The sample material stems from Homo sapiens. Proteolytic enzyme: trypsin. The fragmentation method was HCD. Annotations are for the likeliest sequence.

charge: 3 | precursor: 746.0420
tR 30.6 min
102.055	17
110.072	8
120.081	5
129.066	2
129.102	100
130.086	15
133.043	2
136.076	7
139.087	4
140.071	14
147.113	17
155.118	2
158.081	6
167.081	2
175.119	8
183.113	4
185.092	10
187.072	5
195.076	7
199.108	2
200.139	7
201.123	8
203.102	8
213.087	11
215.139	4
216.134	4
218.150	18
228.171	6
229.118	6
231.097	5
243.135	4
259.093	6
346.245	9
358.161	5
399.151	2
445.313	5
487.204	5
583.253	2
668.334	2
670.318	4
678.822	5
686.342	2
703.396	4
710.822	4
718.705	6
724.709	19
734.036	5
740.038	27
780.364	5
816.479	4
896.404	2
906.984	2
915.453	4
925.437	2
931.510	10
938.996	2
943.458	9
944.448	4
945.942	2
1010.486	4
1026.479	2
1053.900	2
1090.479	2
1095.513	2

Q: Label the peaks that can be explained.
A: 147.113 (y1) | 218.150 (y2) | 346.245 (y3) | 445.313 (y4) | 703.396 (y6) | 816.479 (y7) | 931.510 (y8) | 938.996 (y16^2+) | 231.097 (b2) | 686.342 (b6) | 1090.479 (b9) | 710.822 (b12^2+) | 896.404 (b15^2+) | 945.942 (b16^2+) | 129.102 (y1-H2O) | 130.086 (y1-NH3) | 200.139 (y2-H2O) | 201.123 (y2-NH3) | 213.087 (b2-H2O) | 399.151 (b4-H2O) | 668.334 (b6-H2O) | 925.437 (b8-H2O) | 1026.479 (b9-CH4SO) | 102.055 (a1) | 203.102 (a2) | 724.709 (precursor-CH4SO^3+) | 740.038 (precursor-H2O^3+) | 358.161 (int(DLE)) | 487.204 (int(DLEE))

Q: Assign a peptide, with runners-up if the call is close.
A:
  ETEGLRQEM[Oxidation]SKDLEEVKAK, probability 99%

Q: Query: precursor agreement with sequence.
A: The error is -0.5 ppm, given a calculated m/z of 746.0424.

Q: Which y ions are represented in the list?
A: y1, y2, y3, y4, y6, y7, y8 and y16.